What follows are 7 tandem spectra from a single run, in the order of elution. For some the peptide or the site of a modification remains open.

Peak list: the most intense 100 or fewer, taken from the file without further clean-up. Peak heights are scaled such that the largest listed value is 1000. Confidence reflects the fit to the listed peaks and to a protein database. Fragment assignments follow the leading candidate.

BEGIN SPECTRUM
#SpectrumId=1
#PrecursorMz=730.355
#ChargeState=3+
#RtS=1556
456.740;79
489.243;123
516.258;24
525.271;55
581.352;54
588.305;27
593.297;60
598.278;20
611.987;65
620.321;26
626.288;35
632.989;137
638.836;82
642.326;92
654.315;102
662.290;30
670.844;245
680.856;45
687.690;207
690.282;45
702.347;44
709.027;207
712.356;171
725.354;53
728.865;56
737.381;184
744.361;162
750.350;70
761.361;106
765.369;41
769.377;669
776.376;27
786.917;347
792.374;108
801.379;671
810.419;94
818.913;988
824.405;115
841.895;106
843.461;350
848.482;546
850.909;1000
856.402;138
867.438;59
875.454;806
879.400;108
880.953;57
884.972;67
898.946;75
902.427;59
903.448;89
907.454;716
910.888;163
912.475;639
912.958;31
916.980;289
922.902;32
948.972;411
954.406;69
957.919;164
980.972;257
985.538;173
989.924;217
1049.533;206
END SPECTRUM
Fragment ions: b4 at 489.243, y5 at 581.352, b5 at 588.305, y17^3 at 654.315, b6 at 702.347, y13^2 at 744.361, y14-H2O^2 at 792.374, y14^2 at 801.379, y15-H2O^2 at 841.895, y15^2 at 850.909, y16-NH3^2 at 898.946, y16^2 at 907.454, y17-CH4SO^2 at 948.972, y17^2 at 980.972
Match: DLM(+15.99)IVNMGPHHPSM(+31.99)HGVLR (25%); alternatively DLM(+15.99)IVNM(+31.99)GPHHPSMHGVLR (10%)

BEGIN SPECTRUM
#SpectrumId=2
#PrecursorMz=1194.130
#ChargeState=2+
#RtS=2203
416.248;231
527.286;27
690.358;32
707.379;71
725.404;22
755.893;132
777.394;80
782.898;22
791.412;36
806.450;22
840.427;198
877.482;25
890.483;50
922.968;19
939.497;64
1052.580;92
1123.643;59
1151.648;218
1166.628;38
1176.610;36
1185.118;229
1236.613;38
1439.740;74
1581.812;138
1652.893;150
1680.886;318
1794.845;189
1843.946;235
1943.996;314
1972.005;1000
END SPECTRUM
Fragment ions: y5-NH3 at 527.286, y6 at 707.379, b6 at 725.404, b13^2 at 755.893, b14-NH3^2 at 782.898, b14^2 at 791.412, y7 at 806.450, b7 at 840.427, y8 at 877.482, b8 at 939.497, b9 at 1052.580, b10 at 1151.648, precursor-H2O^2 at 1185.118, y11 at 1236.613, b12 at 1439.740, b14 at 1581.812, a15 at 1652.893, b15 at 1680.886, b16 at 1843.946, b17 at 1972.005
Match: RTEQPLDVLVC(+71.04)NAAVYQPTAK (75%)

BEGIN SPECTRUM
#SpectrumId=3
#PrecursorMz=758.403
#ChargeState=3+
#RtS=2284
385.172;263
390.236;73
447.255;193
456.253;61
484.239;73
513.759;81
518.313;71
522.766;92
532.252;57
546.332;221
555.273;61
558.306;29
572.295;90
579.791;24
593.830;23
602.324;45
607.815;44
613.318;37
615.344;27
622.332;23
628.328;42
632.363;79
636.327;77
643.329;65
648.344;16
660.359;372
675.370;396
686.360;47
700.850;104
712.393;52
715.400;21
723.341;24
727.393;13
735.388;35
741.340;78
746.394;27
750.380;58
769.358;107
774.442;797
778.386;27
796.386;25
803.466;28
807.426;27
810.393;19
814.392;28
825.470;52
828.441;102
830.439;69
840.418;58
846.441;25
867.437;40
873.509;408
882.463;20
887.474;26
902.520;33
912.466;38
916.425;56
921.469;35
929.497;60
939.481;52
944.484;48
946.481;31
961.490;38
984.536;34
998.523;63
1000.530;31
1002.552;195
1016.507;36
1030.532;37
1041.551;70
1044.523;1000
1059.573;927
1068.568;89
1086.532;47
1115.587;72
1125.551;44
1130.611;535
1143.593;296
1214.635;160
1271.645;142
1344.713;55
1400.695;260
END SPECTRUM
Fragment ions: internal PATD at 385.172, y4 at 390.236, y5 at 447.255, internal PATDV at 484.239, b9-H2O^2 at 513.759, b9^2 at 522.766, y6 at 546.332, b10^2 at 572.295, b11^2 at 607.815, y13^2 at 615.344, a5 at 632.363, b12^2 at 636.327, b5-NH3 at 643.329, b5 at 660.359, y7 at 675.370, b13^2 at 700.850, b14^2 at 750.380, y8 at 774.442, y17^2 at 807.426, b7 at 828.441, y9 at 873.509, b8-NH3 at 912.466, b8 at 929.497, y10-H2O at 984.536, y10 at 1002.552, y11-H2O at 1041.551, b9 at 1044.523, y11 at 1059.573, y12 at 1130.611, b10 at 1143.593, b11 at 1214.635, b12 at 1271.645, y14 at 1344.713, b13 at 1400.695
Match: K(+14.02)FPC(+57.02)IPATDVAGEVVEVGSGVK (85%)
Formula: C101H165N25O32S
Calculated monoisotopic mass: 2272.1773 Da
Explained intensity: 79%

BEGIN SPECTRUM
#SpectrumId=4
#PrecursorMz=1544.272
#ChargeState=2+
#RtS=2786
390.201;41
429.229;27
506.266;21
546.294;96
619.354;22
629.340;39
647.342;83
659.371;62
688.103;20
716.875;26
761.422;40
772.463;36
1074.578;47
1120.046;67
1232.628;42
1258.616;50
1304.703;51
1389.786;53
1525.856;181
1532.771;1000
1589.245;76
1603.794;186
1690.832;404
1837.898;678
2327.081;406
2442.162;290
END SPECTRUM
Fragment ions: y3 at 390.201, y5 at 546.294, b6-H2O at 629.340, b6 at 647.342, y6 at 659.371, y7 at 772.463, y10 at 1074.578, y14 at 1532.771, y15 at 1603.794, y16 at 1690.832, y17 at 1837.898, y22 at 2327.081
Match: LAFSEVLSSDTVFSAPMTETNSLLGVDQK at M+1 (90%)
Formula: C135H216N32O48S
Calculated monoisotopic mass: 3085.5165 Da
Explained intensity: 76%

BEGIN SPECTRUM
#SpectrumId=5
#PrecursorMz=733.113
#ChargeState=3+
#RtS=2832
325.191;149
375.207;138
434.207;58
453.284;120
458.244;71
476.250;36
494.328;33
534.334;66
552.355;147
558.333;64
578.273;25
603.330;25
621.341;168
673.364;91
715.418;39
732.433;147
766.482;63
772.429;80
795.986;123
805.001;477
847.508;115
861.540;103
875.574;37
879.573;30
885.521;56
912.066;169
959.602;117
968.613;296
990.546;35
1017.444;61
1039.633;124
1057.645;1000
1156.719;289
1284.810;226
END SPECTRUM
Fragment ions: internal LPN at 325.191, b3 at 375.207, y4-NH3 at 434.207, internal PNIK at 453.284, b4-H2O at 458.244, b4 at 476.250, internal PNIKV at 552.355, y6 at 621.341, y15^2 at 805.001, y8 at 847.508, y16^2 at 861.540, y17^2 at 912.066, y18-H2O^2 at 959.602, y18^2 at 968.613, y10 at 1057.645, y11 at 1156.719, y12 at 1284.810
Match: NFLTLPNIKVPLILGIW(+3.99)GGK (40%)

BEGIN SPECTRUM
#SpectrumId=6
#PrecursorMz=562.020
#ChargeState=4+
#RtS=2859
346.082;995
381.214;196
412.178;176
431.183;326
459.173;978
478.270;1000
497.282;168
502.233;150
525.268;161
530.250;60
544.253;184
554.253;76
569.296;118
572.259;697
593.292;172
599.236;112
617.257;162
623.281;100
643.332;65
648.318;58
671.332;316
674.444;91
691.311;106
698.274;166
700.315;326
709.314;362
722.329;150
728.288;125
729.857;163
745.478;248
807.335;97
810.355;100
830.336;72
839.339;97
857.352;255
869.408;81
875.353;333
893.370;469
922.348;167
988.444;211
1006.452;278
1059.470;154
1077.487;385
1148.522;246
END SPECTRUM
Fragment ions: b3 at 346.082, y3 at 381.214, b4 at 459.173, y4 at 478.270, y9-H2O^2 at 530.250, b5-H2O at 554.253, internal PTDAAL at 569.296, b5 at 572.259, y5 at 593.292, y11-H2O^2 at 623.281, a6 at 643.332, b6 at 671.332, y13-H2O^2 at 722.329, y6-H2O at 728.288, y7-H2O at 875.353, y7 at 893.370, y8-H2O at 988.444, y8 at 1006.452, y9-H2O at 1059.470, y9 at 1077.487, y10 at 1148.522
Match: DDDLLVLPTDAALFEDPSFK + an aluminium ion in place of three protons (+23.958 Da) (site open) (90%)

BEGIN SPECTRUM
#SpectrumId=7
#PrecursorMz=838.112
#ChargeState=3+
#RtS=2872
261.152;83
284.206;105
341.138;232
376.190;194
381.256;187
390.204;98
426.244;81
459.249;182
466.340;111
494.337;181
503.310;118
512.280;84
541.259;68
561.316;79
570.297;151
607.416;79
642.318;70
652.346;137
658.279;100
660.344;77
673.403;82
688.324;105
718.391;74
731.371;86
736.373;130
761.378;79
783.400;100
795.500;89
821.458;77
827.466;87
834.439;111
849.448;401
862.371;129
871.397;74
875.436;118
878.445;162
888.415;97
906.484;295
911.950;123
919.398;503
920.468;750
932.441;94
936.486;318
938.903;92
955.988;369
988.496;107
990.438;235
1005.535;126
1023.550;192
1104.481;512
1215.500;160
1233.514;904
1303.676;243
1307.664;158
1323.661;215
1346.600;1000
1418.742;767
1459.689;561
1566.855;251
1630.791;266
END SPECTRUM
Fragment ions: internal FEV at 376.190, internal LFE at 390.204, internal PLGLL at 494.337, internal PLGLLI at 607.416, y6 at 658.279, b6 at 673.403, y8 at 862.371, y18-NH3^2 at 911.950, y9 at 919.398, y18^2 at 920.468, y19^2 at 955.988, y10 at 990.438, y20^2 at 1005.535, y11 at 1104.481, y12-H2O at 1215.500, y12 at 1233.514, y13 at 1346.600, y14 at 1459.689
Match: LLFEVAPLGLLIENAGGFS(+27.99)SDGHK (20%); alternatively LLFEVAPLGLLIENAGGFSS(+27.99)DGHK (20%)

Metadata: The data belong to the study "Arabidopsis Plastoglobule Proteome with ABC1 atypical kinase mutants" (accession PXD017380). The sample was prepared from Arabidopsis thaliana. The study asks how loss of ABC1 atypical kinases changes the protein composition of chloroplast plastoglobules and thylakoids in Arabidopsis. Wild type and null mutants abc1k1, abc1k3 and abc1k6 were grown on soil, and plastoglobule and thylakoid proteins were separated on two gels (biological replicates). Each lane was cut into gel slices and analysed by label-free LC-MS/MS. The sample: strain: Col-0; time: 2.5 weeks growth; medium: soil, 16 hour photoperiod. The proteins were cleaved with trypsin. Data acquired on Q Exactive.